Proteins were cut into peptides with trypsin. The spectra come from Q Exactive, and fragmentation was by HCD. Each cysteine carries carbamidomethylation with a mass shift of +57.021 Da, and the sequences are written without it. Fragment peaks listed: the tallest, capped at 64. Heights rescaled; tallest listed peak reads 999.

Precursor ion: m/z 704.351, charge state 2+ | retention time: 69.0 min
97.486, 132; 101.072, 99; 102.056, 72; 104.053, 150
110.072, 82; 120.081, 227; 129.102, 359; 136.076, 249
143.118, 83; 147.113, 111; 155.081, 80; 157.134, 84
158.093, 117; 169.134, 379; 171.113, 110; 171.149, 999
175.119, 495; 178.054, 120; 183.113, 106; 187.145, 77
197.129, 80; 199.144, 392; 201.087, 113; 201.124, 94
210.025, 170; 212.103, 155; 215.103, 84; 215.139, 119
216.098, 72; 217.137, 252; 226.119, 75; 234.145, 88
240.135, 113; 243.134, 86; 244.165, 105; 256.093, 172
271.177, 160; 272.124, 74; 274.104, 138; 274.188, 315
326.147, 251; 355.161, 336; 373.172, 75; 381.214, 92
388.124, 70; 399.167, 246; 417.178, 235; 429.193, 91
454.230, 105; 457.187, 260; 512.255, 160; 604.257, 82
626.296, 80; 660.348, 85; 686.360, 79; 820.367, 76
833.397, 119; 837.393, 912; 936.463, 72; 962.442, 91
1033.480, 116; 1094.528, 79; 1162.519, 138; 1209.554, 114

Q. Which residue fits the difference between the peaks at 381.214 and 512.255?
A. The peaks are 131.041 apart, matching methionine (M) with residue mass 131.040.

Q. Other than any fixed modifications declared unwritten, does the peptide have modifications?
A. No, none to report.

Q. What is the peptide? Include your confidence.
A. {"VVDGTVPNNMFSK": 0.99}

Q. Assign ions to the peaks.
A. 147.11 (y1), 234.15 (y2), 381.21 (y3), 512.26 (y4), 626.30 (y5), 837.39 (y7), 936.46 (y8), 1094.53 (y10), 1209.55 (y11), 199.14 (b2), 129.10 (y1-H2O), 820.37 (y7-NH3), 454.23 (b5-H2O), 171.15 (a2), 256.09 (DGT-H2O internal), 272.12 (VDG internal), 274.10 (DGT internal), 326.15 (PNN internal), 373.17 (VDGT internal), 457.19 (PNNM internal), 604.26 (PNNMF internal), 104.05 (immonium M), 120.08 (immonium F)

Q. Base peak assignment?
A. The signal at m/z 171.149 is annotated a2: the first 2 residues (VV), charge 1+, minus CO.